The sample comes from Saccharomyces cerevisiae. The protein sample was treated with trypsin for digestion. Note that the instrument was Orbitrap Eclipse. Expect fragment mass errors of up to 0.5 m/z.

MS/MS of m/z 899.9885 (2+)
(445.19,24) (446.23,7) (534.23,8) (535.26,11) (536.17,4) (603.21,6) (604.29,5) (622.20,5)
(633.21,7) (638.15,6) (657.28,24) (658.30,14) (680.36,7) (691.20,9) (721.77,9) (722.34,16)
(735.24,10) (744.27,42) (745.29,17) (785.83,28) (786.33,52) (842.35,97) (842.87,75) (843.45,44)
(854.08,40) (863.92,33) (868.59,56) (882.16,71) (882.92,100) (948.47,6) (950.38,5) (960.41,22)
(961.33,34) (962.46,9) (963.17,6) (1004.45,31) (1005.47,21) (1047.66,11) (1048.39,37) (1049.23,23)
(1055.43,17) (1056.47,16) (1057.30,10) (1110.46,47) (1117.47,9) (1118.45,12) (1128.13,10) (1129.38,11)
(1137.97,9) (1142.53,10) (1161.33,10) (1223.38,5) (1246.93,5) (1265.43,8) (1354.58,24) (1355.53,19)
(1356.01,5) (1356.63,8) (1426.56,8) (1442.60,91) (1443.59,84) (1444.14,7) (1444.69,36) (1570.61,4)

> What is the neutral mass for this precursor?
Evaluating 2 × (m/z − 1.00728) gives 1797.962 Da.

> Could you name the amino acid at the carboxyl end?
Lysine [K].

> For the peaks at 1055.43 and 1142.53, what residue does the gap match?
For a gap of 87.10, the match is serine (S), with residue mass 87.03.

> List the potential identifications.
DLKPNNLLFSPDGQIK
Estimated probability: 99%

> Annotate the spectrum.
y4 (445.19); y6 (657.28); y6 isotope (658.30); y13^2+ (722.34); y7 (744.27); y7 isotope (745.29); y14^2+ (786.33); y15^2+ (842.35); y9 (1004.45); y9 isotope (1005.47); b9 (1055.43); y10 (1117.47); b10 (1142.53); b12 (1354.58); b12 isotope (1355.53); y13 (1442.60); y13 isotope (1443.59)

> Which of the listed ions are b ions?
b9, b10 and b12.

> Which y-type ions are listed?
y4, y6, y7, y9, y10, y13, y14 and y15.